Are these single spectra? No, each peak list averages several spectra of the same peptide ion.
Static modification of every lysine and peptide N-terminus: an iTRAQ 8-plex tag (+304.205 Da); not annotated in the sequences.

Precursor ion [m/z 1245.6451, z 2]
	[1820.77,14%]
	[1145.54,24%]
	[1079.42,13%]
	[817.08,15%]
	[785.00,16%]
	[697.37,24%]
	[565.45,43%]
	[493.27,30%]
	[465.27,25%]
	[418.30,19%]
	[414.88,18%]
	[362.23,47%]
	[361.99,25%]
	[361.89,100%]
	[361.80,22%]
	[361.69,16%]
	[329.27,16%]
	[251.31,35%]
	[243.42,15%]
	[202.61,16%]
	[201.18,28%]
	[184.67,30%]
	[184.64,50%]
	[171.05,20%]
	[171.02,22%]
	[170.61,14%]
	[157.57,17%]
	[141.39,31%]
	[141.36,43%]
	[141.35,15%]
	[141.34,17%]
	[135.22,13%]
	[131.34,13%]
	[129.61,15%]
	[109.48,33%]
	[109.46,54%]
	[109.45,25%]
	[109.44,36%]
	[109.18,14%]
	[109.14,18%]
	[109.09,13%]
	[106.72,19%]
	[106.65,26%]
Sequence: GMFGMTTDPAAVQELEGK, 60% / another sequence or form, 40%
Fragment matches:
	[1820.77,14%] "unknown"
	[1145.54,24%] "b8"
	[1079.42,13%] "unknown"
	[817.08,15%] "unknown"
	[785.00,16%] "unknown"
	[697.37,24%] "b4"
	[565.45,43%] "unknown"
	[493.27,30%] "b2"
	[465.27,25%] "a2"
	[418.30,19%] "unknown"
	[414.88,18%] "unknown"
	[362.23,47%] "b1"
	[361.99,25%] "unknown"
	[361.89,100%] "unknown"
	[361.80,22%] "unknown"
	[361.69,16%] "unknown"
	[329.27,16%] "unknown"
	[251.31,35%] "unknown"
	[243.42,15%] "unknown"
	[202.61,16%] "unknown"
	[201.18,28%] "unknown"
	[184.67,30%] "unknown"
	[184.64,50%] "unknown"
	[171.05,20%] "unknown"
	[171.02,22%] "unknown"
	[170.61,14%] "unknown"
	[157.57,17%] "unknown"
	[141.39,31%] "unknown"
	[141.36,43%] "unknown"
	[141.35,15%] "unknown"
	[141.34,17%] "unknown"
	[135.22,13%] "unknown"
	[131.34,13%] "unknown"
	[129.61,15%] "unknown"
	[109.48,33%] "unknown"
	[109.46,54%] "unknown"
	[109.45,25%] "unknown"
	[109.44,36%] "unknown"
	[109.18,14%] "unknown"
	[109.14,18%] "unknown"
	[109.09,13%] "unknown"
	[106.72,19%] "unknown"
	[106.65,26%] "unknown"

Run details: The sample was sourced from Arabidopsis thaliana. Fragmentation mode: HCD.